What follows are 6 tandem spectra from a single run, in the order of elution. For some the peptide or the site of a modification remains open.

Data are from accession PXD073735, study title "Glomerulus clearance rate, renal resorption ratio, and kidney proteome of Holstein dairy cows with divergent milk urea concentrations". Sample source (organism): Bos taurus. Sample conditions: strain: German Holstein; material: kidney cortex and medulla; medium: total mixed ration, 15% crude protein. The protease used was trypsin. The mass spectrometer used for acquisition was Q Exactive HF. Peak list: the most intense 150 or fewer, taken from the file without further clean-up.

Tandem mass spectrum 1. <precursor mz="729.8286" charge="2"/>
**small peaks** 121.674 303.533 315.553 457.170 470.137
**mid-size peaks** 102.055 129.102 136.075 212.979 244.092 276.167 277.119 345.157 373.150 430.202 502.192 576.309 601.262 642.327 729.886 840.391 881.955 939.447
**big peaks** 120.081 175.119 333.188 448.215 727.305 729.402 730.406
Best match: ENFEVLC[Trioxidation]KDGTR (0.90)
Chemical formula: C59H95N17O24S
Backbone bonds with an ion: 9 of 11
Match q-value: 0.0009
Annotated peaks:
| m/z | ion |
|---|---|
| 102.055 | a1+ |
| 120.081 | immonium F |
| 175.119 | y1+ |
| 244.092 | b2+ |
| 276.167 | y2+ |
| 277.119 | int(FE) |
| 333.188 | y3+ |
| 373.150 | b3-H2O+ |
| 430.202 | y4-H2O+ |
| 448.215 | y4+ |
| 502.192 | b4-H2O+ |
| 576.309 | y5+ |
| 601.262 | b5-H2O+ |
| 727.305 | y6+ |
| 840.391 | y7+ |
| 939.447 | y8+ |

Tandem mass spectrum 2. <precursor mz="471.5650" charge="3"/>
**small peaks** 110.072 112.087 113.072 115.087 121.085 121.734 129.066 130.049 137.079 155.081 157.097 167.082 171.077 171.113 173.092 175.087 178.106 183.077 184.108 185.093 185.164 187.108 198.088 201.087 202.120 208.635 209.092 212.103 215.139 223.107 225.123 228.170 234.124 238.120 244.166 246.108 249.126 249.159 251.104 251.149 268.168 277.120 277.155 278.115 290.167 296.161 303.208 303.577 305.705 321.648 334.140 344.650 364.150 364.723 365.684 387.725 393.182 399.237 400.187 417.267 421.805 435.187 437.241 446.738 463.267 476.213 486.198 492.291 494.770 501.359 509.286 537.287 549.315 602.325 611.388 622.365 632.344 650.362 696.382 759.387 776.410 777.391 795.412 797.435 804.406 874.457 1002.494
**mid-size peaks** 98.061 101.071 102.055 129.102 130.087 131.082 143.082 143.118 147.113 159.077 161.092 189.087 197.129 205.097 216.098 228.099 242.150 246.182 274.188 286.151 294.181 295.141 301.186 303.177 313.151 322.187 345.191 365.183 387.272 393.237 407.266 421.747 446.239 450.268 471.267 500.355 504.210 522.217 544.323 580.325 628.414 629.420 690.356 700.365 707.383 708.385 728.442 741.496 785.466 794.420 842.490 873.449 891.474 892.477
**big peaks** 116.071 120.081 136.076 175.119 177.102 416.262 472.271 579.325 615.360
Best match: STGFEPSQYLQR (0.99)
Chemical formula: C62H93N17O21
Backbone bonds with an ion: 10 of 11
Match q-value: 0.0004
Termini: one end was not made by the enzyme
Annotated peaks:
| m/z | ion |
|---|---|
| 101.071 | immonium Q |
| 102.055 | immonium E |
| 112.087 | immonium R-NH3 |
| 120.081 | immonium F |
| 121.085 | immonium F M+1 |
| 136.076 | immonium Y |
| 137.079 | immonium Y M+1 |
| 161.092 | a2+ |
| 171.077 | b2-H2O+ |
| 175.119 | y1+ |
| 189.087 | b2+ |
| 208.635 | y3++ |
| 228.099 | b3-H2O+ |
| 246.108 | b3+ |
| 286.151 | y2-NH3+ |
| 290.167 | y4++ |
| 295.141 | int(PSQ-H2O) |
| 303.177 | y2+ |
| 313.151 | int(PSQ) |
| 334.140 | int(GFE) |
| 365.183 | a4+ |
| 393.182 | b4+ |
| 399.237 | y3-NH3+ |
| 416.262 | y3+ |
| 417.267 | y3+ M+1 |
| 435.187 | int(TGFE) |
| 446.239 | y7++ |
| 446.738 | y7++ M+1 |
| 476.213 | int(PSQY) |
| 504.210 | b5-H2O+ |
| 522.217 | b5+ |
| 579.325 | y4+ |
| 580.325 | y4+ M+1 |
| 690.356 | y5-NH3+ |
| 707.383 | y5+ |
| 708.385 | y5+ M+1 |
| 776.410 | y6-H2O+ |
| 777.391 | y6-NH3+ |
| 794.420 | y6+ |
| 873.449 | y7-H2O+ |
| 874.457 | y7-H2O+ M+1 |
| 891.474 | y7+ |
| 892.477 | y7+ M+1 |
| 1002.494 | y8-H2O+ |

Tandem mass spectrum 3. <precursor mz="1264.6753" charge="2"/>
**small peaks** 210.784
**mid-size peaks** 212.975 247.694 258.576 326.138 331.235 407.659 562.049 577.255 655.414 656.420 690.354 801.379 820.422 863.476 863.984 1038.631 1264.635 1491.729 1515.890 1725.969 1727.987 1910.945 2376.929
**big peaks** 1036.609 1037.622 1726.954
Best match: GSGGVSGGIEPGGPGGPGIPGGGLPQVALK as its M+2 isotope (0.60)
Annotated peaks:
| m/z | ion |
|---|---|
| 331.235 | y3+ |
| 655.414 | y6+ |
| 656.420 | y6+ M+1 |
| 801.379 | b10+ |
| 863.476 | y20++ |
| 863.984 | y20++ M+1 |
| 1036.609 | y11+ |
| 1725.969 | y20+ |

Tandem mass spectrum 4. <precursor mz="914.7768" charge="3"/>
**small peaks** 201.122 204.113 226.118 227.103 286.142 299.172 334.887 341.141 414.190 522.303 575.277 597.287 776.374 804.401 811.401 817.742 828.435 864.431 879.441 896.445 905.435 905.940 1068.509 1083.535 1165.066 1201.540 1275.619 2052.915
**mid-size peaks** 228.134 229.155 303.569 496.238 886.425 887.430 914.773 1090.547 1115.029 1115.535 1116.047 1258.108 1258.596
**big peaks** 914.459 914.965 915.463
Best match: VQADVGSIGGMVSHEFQ[Deamidated]LPVDVGEDR (0.85)
Chemical formula: C117H184N32O42S
Backbone bonds with an ion: 8 of 25
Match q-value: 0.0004
Annotated peaks:
| m/z | ion |
|---|---|
| 228.134 | b2+ |
| 286.142 | int(ADV) |
| 299.172 | b3+ |
| 496.238 | b5-NH3+ |
| 575.277 | y5+ |
| 597.287 | int(PVDVGE) |
| 864.431 | y15++ |
| 886.425 | y8+ |
| 887.430 | y8+ M+1 |
| 914.773 | precursor+++ |
| 1115.535 | y21++ |
| 1165.066 | y22++ |
| 1258.108 | y24++ |
| 1275.619 | y11+ |

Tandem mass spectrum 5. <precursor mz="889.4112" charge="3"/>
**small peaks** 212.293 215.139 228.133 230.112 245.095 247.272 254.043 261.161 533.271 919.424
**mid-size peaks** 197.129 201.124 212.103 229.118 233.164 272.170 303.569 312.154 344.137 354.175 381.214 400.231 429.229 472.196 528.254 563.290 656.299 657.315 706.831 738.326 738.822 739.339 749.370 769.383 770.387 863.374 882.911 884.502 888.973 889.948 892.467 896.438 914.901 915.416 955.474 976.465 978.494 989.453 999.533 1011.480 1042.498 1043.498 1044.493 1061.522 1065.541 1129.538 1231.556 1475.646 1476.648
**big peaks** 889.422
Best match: IDLDSDGFLTESELSSWIQM[Oxidation]SFK as its M+2 isotope (0.90)
Chemical formula: C118H178N26O42S
Backbone bonds with an ion: 10 of 22
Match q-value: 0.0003
Annotated peaks:
| m/z | ion |
|---|---|
| 201.124 | a2+ |
| 229.118 | b2+ |
| 381.214 | y3+ |
| 528.254 | y4+ |
| 656.299 | y5+ |
| 769.383 | y6+ |
| 770.387 | y6+ M+1 |
| 863.374 | b8+ |
| 955.474 | y7+ |
| 976.465 | b9+ |
| 1042.498 | y8+ |
| 1043.498 | y8+ M+1 |
| 1044.493 | y8+ M+2 |
| 1065.541 | y9-CH4SO+ |
| 1129.538 | y9+ |

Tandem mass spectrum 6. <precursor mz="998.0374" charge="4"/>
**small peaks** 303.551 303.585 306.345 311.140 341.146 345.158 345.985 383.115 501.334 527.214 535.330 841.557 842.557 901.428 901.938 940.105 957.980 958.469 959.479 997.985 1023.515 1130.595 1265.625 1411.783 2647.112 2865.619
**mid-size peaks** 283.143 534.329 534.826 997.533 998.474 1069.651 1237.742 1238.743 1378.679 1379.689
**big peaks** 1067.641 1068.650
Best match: FYTDPVEAVKDIPDGATILVGGFGLC[Propionamide]GIPENLIGALLK as its M+2 isotope (0.90)
Chemical formula: C184H292N42O54S
Backbone bonds with an ion: 10 of 37
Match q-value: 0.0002
Annotated peaks:
| m/z | ion |
|---|---|
| 283.143 | a2+ |
| 311.140 | b2+ |
| 341.146 | int(PEN) |
| 345.158 | int(GLC[Propionamide]) |
| 501.334 | y5+ |
| 527.214 | b4+ |
| 534.329 | y10++ |
| 534.826 | y10++ M+1 |
| 535.330 | y10++ M+2 |
| 841.557 | y8+ |
| 842.557 | y8+ M+1 |
| 901.428 | b17-H2O++ |
| 901.938 | b17-H2O++ M+1 |
| 957.980 | b18-H2O++ |
| 958.469 | b18-NH3++ |
| 997.533 | precursor++++ |
| 1023.515 | b19++ |
| 1067.641 | y10+ |
| 1068.650 | y10+ M+1 |
| 1069.651 | y10+ M+2 |
| 1237.742 | y12+ |
| 1238.743 | y12+ M+1 |
| 1265.625 | b11+ |
| 1378.679 | b12+ |
| 1379.689 | b12+ M+1 |
| 1411.783 | y13+ |